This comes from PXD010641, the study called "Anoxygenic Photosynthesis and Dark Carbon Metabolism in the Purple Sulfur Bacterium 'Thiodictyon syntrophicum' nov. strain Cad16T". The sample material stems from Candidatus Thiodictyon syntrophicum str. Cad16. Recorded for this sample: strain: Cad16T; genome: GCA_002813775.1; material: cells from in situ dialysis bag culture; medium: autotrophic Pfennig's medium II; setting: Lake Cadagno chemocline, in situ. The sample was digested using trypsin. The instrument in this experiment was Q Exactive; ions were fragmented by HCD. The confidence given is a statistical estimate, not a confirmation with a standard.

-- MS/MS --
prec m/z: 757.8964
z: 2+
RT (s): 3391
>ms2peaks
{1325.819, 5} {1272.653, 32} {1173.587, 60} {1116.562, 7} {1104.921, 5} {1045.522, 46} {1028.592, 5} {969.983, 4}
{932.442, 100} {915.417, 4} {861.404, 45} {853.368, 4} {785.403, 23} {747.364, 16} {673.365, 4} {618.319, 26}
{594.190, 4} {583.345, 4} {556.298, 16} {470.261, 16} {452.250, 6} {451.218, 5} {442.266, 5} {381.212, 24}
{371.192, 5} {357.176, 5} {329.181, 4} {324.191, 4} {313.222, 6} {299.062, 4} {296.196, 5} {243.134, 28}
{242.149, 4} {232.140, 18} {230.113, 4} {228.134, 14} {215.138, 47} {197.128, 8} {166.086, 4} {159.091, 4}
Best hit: EIVGAIANESGLEGR
Chance of being right: 0.99
Other candidates: -
Mods: none | Molecular formula: C63H107N19O24 | Precursor mass error: +3.0 ppm | Explained intensity: 81% | Protein: ATP-dependent RNA helicase DeaD (deaD, A0A2K8UFI2) | Position in protein: 787-801 | Organism: Candidatus Thiodictyon | Neutral mass: 1513.778 Da | Stretches of unproven order: E1-I2, S10-E13, G14-R15
Interpreted peaks: 215.14 = a2, 228.13 = int VGA, 232.14 = y2, 242.15 = int GAI, 243.13 = b2, 324.19 = b3-H2O, 357.18 = int GLEG, 381.21 = b4-H2O, 442.27 = a5, 452.25 = b5-H2O, 470.26 = b5, 583.35 = b6, 618.32 = y6, 747.36 = y7, 861.40 = y8, 915.42 = y9-NH3, 932.44 = y9, 1045.52 = y10, 1116.56 = y11, 1173.59 = y12, 1272.65 = y13